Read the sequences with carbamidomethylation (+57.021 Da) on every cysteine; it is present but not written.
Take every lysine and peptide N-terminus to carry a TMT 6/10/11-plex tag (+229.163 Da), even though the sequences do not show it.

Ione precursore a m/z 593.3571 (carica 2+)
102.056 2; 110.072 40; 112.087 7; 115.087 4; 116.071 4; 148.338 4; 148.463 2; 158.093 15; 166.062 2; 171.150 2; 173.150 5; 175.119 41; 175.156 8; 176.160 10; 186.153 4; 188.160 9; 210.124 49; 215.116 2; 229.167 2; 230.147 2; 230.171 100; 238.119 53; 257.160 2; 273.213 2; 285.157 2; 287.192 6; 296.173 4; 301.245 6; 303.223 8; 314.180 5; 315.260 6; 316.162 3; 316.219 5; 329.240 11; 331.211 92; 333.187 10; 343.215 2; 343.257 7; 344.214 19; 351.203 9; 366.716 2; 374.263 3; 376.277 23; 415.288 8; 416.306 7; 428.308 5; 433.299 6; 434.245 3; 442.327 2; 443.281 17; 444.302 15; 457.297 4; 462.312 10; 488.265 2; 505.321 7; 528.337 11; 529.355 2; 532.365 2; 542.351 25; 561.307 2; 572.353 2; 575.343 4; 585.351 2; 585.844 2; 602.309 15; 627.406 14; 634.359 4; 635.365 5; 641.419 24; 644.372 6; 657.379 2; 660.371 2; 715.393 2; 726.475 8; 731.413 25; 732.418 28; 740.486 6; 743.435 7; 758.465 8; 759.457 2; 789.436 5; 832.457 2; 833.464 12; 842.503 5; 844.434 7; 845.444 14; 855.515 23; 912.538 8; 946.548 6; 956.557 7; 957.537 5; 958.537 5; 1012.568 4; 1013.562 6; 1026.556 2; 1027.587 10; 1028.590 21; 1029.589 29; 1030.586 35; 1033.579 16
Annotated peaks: 175.119 y1, 331.211 y3, 644.372 y6, 743.435 y7, 842.503 y8, 344.214 b1, 443.281 b2, 542.351 b3, 641.419 b4, 740.486 b5, 855.515 b6, 912.538 b7, 158.093 y1-NH3, 257.160 y2-NH3, 314.180 y3-NH3, 316.219 a1, 415.288 a2, 112.087 R-NH3 immonium, 230.171 tag ion
Match: NVVVVDGVR 0.90
Elemental formula: C49[13C]4H93N14[15N]O15 | Monoisotopic mass: 1184.7080 Da | Error: -7.0 ppm | Explained intensity: 37% | Cleavages seen: 8 of 8 | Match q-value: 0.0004 | Protein match: Trifunctional enzyme subunit beta, mitochondrial (HADHB, P55084) | Order taken from the database: none

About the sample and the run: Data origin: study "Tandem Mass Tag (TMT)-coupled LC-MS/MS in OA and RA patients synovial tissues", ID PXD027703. The sample comes from Homo sapiens. Synovial tissue lysed in SDT buffer (SDS, Tris, DTT), trypsin digestion, TMT labelling, high pH reversed-phase fractionation into fractions, LC-MS/MS on Q Exactive. Sample conditions: run type: fraction series; material: synovial tissue; mixed groups: rheumatoid arthritis pools and osteoarthritis pools; extract: high pH reversed-phase peptide fraction. The digestion used trypsin. Run on Q Exactive, fragmented with HCD.